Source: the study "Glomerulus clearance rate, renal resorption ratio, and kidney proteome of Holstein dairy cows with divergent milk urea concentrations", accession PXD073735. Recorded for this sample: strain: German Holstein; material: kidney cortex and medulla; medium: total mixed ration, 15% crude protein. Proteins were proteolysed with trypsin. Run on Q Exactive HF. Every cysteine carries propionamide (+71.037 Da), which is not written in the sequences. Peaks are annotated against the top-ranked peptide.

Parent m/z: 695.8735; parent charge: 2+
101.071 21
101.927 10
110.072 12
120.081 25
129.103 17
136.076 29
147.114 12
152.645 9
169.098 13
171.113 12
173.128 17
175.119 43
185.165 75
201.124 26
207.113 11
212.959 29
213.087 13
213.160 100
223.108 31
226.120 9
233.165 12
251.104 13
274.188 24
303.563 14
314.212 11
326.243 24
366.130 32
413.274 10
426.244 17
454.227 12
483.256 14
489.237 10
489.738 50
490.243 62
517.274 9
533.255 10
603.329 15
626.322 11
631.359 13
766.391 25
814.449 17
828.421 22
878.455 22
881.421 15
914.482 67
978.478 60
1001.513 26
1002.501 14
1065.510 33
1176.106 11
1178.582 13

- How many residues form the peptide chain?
  12 amino acid residues.

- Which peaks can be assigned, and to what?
  Y immonium 136.076, int. PA 169.098, int. LS-CO 173.128, y1 175.119, a2 185.165, int. LS 201.124, int. PD 213.087, b2 213.160, b3 326.243, b4 413.274, y4-CH4SO 426.244, int. PDYL 489.237, y8²⁺ 489.738, y4 490.243, y9²⁺ 533.255, y5 603.329, y6 766.391, y7 881.421, y8 978.478, y9 1065.510, y10 1178.582

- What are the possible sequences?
  * VLLSPDYLPAM(ox)R - 99%

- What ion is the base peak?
  m/z 213.160 represents b2, namely the first 2 residues (VL), charge 1+.

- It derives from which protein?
  E3 ubiquitin-protein ligase HUWE1 (HUWE1, A0AAA9SGA6), residues 682 to 693.

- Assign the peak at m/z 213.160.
  Ion: b2. m/z: 213.160. Corresponds to the first 2 residues (VL), charge 1+.